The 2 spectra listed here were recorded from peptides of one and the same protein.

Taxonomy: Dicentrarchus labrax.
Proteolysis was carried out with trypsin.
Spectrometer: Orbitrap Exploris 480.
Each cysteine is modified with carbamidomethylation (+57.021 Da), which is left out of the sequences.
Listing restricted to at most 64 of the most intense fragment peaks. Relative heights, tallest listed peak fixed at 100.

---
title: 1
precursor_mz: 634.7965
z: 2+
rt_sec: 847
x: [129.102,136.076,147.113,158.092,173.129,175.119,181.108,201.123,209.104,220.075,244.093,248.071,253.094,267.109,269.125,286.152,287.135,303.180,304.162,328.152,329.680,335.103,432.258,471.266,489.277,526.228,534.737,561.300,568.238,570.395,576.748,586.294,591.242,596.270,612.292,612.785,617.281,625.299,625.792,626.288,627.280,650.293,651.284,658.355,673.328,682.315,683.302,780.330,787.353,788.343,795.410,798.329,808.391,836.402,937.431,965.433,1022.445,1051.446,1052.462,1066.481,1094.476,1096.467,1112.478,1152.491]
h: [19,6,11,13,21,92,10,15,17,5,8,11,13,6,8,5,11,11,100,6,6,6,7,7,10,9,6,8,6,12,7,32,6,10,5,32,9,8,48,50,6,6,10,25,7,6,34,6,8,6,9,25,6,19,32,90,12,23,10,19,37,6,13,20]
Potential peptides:
1. VTNRDSYEQ(deam)R (prob. 0.99)
Annotated peaks: 136.076 immonium Y; 158.092 y1-NH3; 173.129 a2; 175.119 y1; 201.123 b2; 286.152 y2-H2O; 287.135 y2-NH3; 304.162 y2; 471.266 b4; 526.228 y8-NH3 2+; 534.737 y8 2+; 576.748 y9-NH3 2+; 586.294 b5; 596.270 y4; 625.792 p-H2O 2+; 626.288 p-NH3 2+; 673.328 b6; 683.302 y5; 798.329 y6; 808.391 a7; 836.402 b7; 965.433 b8; 1051.446 y8-NH3; 1066.481 a9; 1094.476 b9; 1152.491 y9-NH3

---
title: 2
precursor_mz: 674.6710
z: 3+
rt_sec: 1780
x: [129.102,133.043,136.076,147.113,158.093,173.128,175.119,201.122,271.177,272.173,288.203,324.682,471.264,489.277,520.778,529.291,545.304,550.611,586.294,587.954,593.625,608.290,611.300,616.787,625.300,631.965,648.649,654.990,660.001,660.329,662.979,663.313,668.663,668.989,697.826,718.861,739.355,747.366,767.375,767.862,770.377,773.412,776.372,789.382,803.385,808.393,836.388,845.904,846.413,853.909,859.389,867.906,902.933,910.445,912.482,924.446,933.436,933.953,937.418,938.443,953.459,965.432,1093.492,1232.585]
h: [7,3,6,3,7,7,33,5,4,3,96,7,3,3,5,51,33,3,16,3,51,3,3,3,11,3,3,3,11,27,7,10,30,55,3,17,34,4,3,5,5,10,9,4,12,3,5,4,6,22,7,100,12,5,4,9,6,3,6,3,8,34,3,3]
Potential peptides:
1. VTNRDSYEQRIN(deam)GAEIR (prob. 0.99)
Annotated peaks: 136.076 immonium Y; 158.093 y1-NH3; 173.128 a2; 175.119 y1; 201.122 b2; 271.177 y2-NH3; 288.203 y2; 471.264 b4; 520.778 y9-NH3 2+; 529.291 y9 2+; 545.304 y5; 586.294 b5; 616.787 b10-NH3 2+; 625.300 b10 2+; 660.329 y6; 668.663 p-H2O 3+; 668.989 p-NH3 3+; 718.861 y12 2+; 739.355 b12 2+; 767.375 y13-H2O 2+; 767.862 b13 2+; 773.412 y7; 776.372 y13 2+; 803.385 b14 2+; 808.393 a7; 836.388 b7; 845.904 y14-NH3 2+; 846.413 y14-NH3 2+ iso1; 859.389 b15-NH3 2+; 867.906 b15 2+; 902.933 y15-NH3 2+; 912.482 y8-NH3; 924.446 b16 2+; 953.459 y16-NH3 2+; 965.432 b8; 1093.492 b9

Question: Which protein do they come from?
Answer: Fucose binding lectin (B5AXH0).

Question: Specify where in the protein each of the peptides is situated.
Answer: VTNRDSYEQR (232-241), VTNRDSYEQRINGAEIR (232-248).

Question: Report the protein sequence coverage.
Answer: Covered residues: 17/311 (5%).